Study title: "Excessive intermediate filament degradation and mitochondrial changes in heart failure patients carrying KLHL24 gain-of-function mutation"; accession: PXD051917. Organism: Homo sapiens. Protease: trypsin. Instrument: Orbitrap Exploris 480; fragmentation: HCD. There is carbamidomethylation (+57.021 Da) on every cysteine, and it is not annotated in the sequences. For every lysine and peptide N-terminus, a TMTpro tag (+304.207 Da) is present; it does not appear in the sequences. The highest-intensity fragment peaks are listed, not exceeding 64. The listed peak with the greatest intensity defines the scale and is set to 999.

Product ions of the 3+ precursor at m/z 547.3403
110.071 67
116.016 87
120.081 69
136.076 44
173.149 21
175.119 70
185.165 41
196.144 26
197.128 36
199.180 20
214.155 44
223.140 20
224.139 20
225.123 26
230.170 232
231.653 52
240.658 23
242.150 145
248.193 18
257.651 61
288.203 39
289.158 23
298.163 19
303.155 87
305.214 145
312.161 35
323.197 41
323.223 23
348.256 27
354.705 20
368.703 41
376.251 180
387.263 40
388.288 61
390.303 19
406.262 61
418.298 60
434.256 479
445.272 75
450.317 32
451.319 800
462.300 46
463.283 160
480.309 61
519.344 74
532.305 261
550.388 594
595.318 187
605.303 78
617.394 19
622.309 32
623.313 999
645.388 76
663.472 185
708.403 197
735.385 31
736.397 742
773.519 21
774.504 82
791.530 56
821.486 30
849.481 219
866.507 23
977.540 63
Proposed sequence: ASCILQLVK
Posterior probability: 0.99
Close rivals: none found
PTMs: only the fixed ones
Formula: C61[13C]14H132N14[15N]4O19S
Theoretical neutral mass: 1638.9988 Da
Error: +0.2 ppm
Intensity explained: 66%
Cleavages seen: 8 of 8
Peak labels: 214.16 is int. LQ-CO | 242.15 is int. LQ | 305.21 is cleaved tag | 348.26 is a1 | 376.25 is b1 | 445.27 is b2-H2O | 451.32 is y1 | 463.28 is b2 | 550.39 is y2 | 595.32 is a3 | 605.30 is b3-H2O | 623.31 is b3 | 663.47 is y3 | 708.40 is a4 | 736.40 is b4 | 773.52 is y4-H2O | 774.50 is y4-NH3 | 791.53 is y4 | 821.49 is a5 | 849.48 is b5 | 977.54 is b6